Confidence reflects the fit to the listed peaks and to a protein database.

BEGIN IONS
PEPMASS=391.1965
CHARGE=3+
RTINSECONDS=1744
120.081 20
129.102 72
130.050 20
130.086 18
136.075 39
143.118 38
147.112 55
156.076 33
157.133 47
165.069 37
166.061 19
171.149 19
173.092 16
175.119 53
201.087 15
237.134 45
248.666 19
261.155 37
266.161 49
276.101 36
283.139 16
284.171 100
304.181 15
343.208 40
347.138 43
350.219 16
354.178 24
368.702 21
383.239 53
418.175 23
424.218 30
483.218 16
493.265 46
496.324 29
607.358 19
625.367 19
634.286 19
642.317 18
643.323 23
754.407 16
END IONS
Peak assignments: 147.112 [y_1]; 284.171 [y_2]; 383.239 [y_3]; 496.324 [y_4]; 248.666 [y_4^2]; 625.367 [y_5]; 754.407 [y_6]; 276.101 [b_2]; 347.138 [b_3]; 418.175 [b_4]; 129.102 [y_1-18]; 130.086 [y_1-17]; 266.161 [y_2-18]; 607.358 [y_5-18]; 304.181 [y_5-18^2]; 368.702 [y_6-18^2]; 283.139 [b_3-64]; 354.178 [b_4-64]; 483.218 [b_5-64]; 350.219 [internal LVH]
Candidate: M[Oxidation]QAAEELVHK
Confidence: 0.99
Modified residues: oxidation on M1 | Chemical formula: C49H82N14O17S | Mass error: -2.2 ppm | Species: Marchantia polymorpha | Neutral mass: 1170.568 Da

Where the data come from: Material from Marchantia polymorpha was analysed. Enzymatic digestion was performed using trypsin. Which instrument and fragmentation? Orbitrap Exploris 480 and HCD.